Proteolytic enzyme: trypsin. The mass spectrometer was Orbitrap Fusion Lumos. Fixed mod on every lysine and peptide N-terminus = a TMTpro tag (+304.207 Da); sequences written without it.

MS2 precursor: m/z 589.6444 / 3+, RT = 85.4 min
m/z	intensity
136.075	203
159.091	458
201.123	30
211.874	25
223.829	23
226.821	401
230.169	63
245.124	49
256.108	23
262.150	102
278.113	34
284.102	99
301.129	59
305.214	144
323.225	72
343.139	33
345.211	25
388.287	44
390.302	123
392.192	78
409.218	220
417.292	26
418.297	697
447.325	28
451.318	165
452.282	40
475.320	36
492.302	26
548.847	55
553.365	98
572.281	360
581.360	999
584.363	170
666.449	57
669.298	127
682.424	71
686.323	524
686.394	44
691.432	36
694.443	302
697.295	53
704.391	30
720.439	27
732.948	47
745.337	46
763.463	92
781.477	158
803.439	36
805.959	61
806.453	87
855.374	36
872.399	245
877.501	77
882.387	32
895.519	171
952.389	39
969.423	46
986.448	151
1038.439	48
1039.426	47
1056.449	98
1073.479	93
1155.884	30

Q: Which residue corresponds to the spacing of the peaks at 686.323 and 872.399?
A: Subtraction gives 186.076, which matches the residue mass of tryptophan (W) (186.079).

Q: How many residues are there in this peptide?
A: The peptide is 11 residues long.

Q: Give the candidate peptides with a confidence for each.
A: LYLSNWNYFSR (confidence 0.99)

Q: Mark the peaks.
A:
| m/z | ion |
|---|---|
| 136.075 | Y immonium |
| 159.091 | W immonium |
| 201.123 | internal LS |
| 245.124 | y2-NH3 |
| 262.150 | y2 |
| 278.113 | internal NY |
| 301.129 | internal NW |
| 305.214 | whole tag |
| 390.302 | a1 |
| 392.192 | y3-NH3 |
| 409.218 | y3 |
| 418.297 | b1 |
| 553.365 | a2 |
| 572.281 | y4 |
| 581.360 | b2 |
| 666.449 | a3 |
| 669.298 | y5-NH3 |
| 686.323 | y5 |
| 694.443 | b3 |
| 763.463 | b4-H2O |
| 781.477 | b4 |
| 855.374 | y6-NH3 |
| 872.399 | y6 |
| 877.501 | b5-H2O |
| 895.519 | b5 |
| 969.423 | y7-NH3 |
| 986.448 | y7 |
| 1056.449 | y8-NH3 |
| 1073.479 | y8 |

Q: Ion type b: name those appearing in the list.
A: b1, b2, b3, b4 and b5.